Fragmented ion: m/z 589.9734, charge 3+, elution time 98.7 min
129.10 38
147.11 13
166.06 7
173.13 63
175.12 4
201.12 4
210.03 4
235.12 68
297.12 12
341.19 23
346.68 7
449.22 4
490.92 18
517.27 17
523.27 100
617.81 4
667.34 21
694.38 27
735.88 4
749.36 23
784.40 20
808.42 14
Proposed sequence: SLPHVN(deam)VGTIGHVDHGK
Match confidence: probable
PTMs: deamidation on N6
Molecular formula: C77H122N24O24
Precursor mass error: -4.5 ppm
Backbone bonds with an ion: 8 of 16
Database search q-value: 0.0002
Order not shown by the fragments: S1-L2, N6-I10, H12-D14, H15-G16
Labelled peaks:
y15+++: 523.27
a2: 173.13
y1-H2O: 129.10
y7: 749.36
y3: 341.19
y13++: 667.34
y15++: 784.40
y14+++: 490.92
y1: 147.11
y6++: 346.68
y14++: 735.88
y12++: 617.81
b2: 201.12
int. PHVN(deam): 449.22

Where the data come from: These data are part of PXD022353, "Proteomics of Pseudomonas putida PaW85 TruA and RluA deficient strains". Derived from Pseudomonas putida KT2440. Recorded for this sample: strain: PaW85 (KT2440 isogenic); material: whole cells; genotype: rluA deletion; medium: M9 glucose + casamino acids; time: mid-log phase. The proteins underwent trypsin digestion. Acquisition was done on LTQ Orbitrap XL.